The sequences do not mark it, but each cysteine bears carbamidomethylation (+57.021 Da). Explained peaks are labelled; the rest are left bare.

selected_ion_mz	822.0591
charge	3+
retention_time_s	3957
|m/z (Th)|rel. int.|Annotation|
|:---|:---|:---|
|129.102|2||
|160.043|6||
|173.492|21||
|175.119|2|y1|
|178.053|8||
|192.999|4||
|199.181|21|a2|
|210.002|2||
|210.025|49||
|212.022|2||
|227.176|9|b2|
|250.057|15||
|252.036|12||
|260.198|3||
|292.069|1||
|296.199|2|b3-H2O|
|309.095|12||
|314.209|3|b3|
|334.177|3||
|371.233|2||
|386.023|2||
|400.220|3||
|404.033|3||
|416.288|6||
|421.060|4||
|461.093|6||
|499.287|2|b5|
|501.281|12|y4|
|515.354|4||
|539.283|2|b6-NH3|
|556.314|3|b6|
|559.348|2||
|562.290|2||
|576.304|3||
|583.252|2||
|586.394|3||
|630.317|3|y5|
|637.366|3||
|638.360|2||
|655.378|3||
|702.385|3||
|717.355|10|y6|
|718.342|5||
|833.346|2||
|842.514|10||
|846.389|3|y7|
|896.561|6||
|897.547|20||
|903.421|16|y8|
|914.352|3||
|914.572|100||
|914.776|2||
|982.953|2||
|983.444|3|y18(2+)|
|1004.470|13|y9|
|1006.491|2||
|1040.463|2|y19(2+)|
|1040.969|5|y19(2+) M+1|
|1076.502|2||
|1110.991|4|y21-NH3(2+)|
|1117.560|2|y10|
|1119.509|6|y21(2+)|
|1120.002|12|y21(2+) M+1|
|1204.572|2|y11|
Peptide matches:
#1 IISANGCKVDN(+0.98)SSLTGESEPQTR 80%
#2 IISAN(+0.98)GCKVDNSSLTGESEPQTR 10%
The doubt is over which residue is modified.
Protein match: Sodium/potassium-transporting ATPase subunit alpha-1 (Atp1a1, Q8VDN2)
Measured neutral mass: 2463.155 Da

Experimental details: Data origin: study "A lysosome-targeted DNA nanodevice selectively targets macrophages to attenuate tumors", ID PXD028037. Origin (species): Mus musculus. Proteolytic enzyme: trypsin. Mass spectrometer: Orbitrap Fusion Lumos. Fragmentation method: HCD.